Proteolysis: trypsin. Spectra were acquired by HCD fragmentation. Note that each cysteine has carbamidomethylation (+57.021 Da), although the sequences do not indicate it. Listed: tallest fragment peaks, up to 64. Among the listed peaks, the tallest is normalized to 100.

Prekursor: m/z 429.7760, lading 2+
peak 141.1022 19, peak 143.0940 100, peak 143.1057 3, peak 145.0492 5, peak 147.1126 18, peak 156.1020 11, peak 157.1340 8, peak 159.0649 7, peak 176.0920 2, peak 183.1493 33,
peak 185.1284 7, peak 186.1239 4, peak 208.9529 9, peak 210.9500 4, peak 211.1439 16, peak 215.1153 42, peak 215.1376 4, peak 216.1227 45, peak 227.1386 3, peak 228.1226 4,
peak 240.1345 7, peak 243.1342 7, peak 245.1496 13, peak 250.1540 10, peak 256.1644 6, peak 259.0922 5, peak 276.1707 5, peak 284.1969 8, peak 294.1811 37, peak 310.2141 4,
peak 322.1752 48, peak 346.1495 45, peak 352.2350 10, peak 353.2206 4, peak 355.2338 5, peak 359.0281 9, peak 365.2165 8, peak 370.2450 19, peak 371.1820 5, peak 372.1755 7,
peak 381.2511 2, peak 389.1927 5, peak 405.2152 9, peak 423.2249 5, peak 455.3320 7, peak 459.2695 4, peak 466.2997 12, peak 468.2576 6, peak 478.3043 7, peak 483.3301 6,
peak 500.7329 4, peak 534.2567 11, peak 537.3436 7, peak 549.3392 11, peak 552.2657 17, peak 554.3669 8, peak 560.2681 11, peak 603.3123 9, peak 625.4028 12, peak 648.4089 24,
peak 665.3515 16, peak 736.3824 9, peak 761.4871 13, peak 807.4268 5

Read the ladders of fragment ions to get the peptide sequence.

From precursor m/z 429.7760 and charge 2+, the neutral mass comes to 857.537 Da.

y ions read from the C-terminal end; the starting point is water plus a proton (19.018):
y1 147.1126: +128.0948 = K
y2 294.1811: +147.0685 = F
y3 365.2165: +71.0354 = A
y4 478.3043: +113.0878 = L/I
y5 549.3392: +71.0349 = A
y6 648.4089: +99.0697 = V
y7 761.4871: +113.0782 = L/I
Beyond the last y ion, up to the whole peptide (MH+): 97.06 = P

b ions read from the N-terminal end; the starting point is a proton (1.007):
b2 211.1439: +210.1366 = a mass that would fit L/I + P
b3 310.2141: +99.0702 = V
b4 381.2511: +71.0370 = A

matched_peptide = PLVALAFK; calculated_mass = 857.537 Da. Note that the steps do not separate L from I.

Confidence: 0.99
Marked peaks: y1 +K (147.1126), y2 +F (294.1811), y3 +A (365.2165), y4 +L (478.3043), y5 +A (549.3392), y6 +V (648.4089), y7 +L (761.4871), b2 +PL (211.1439), b3 +V (310.2141), b4 +A (381.2511), y2-18 (276.1707), a2 (183.1493), int ALA (256.1644), int LVA (284.1969), int VALA (355.2338)